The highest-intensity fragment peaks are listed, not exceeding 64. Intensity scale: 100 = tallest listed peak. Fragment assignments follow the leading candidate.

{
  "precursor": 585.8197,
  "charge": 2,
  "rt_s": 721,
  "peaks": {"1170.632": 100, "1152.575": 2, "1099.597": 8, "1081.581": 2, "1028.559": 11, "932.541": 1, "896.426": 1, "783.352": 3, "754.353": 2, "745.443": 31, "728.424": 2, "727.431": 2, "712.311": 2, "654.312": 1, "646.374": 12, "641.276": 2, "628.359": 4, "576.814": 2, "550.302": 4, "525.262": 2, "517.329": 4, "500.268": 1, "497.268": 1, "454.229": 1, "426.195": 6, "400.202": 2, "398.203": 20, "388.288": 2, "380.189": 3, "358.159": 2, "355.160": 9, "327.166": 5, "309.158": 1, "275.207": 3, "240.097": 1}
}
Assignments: 240.097: b(3), 275.207: y(2), 355.160: int AD[-18.0106]SV, 358.159: int VEE, 388.288: y(3), 398.203: a(5), 426.195: b(5), 497.268: a(6), 500.268: int EELK, 517.329: y(4), 525.262: b(6), 550.302: y(10)^2, 576.814: parent-18^2, 628.359: y(5)-18, 646.374: y(5), 654.312: b(7), 727.431: y(6)-18, 728.424: y(6)-17, 745.443: y(6), 783.352: b(8), 896.426: b(9), 1028.559: y(9), 1081.581: y(10)-18, 1099.597: y(10), 1170.632: parent
Peptide call: AAD[-18.0106]SVVEELKK
How sure: 0.70
Alternative assignments: AADS[-18.0106]VVEELKK (prob. 0.15)
Protein match: Chaperonin GroEL (groEL, B2UKV8)
Protein positions: 122-132
Taxon: Akkermansia muciniphila
Precursor neutral mass: 1169.625 Da

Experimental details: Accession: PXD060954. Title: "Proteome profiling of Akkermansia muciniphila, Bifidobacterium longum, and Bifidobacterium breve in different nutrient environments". The sample was prepared from Akkermansia muciniphila ATCC BAA-835. Recorded for this sample: strain: ATCC BAA-835; treatment: monoculture; medium: BHI base medium; material: cell pellet; time: 24 h. Protease used: trypsin. MS used: timsTOF Pro.